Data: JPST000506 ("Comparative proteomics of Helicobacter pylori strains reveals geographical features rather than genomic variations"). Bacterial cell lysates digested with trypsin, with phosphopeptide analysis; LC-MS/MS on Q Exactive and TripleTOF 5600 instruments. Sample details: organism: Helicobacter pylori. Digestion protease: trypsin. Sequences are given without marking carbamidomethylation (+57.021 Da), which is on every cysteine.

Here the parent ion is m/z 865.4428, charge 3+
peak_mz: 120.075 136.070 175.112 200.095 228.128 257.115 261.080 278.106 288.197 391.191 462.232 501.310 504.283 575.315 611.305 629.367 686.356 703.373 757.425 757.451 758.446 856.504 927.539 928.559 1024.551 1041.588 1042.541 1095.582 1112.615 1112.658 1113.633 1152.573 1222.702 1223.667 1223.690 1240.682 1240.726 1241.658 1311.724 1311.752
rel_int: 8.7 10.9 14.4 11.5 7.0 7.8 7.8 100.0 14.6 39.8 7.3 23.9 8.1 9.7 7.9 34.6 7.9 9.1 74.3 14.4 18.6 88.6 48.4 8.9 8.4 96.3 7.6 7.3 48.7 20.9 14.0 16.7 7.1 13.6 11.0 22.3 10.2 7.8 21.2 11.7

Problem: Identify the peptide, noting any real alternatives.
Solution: YNILAQSGSFAMAQANAVQQNVLR
Assignment confidence: very high, 99%

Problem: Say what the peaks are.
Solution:
261.080 b2-NH3
278.106 b2
288.197 y2
391.191 b3
501.310 y4
504.283 b4
575.315 b5
629.367 y5
686.356 b6-NH3
703.373 b6
757.425 y6
856.504 y7
927.539 y8
1024.551 y9-NH3
1041.588 y9
1095.582 y10-NH3
1112.615 y10
1113.633 y10 isotope
1152.573 b11
1223.667 y11-NH3
1240.682 y11
1311.724 y12

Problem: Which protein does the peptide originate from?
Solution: Flagellin B (flaB, Q07911, Helicobacter pylori), residues 488 to 511.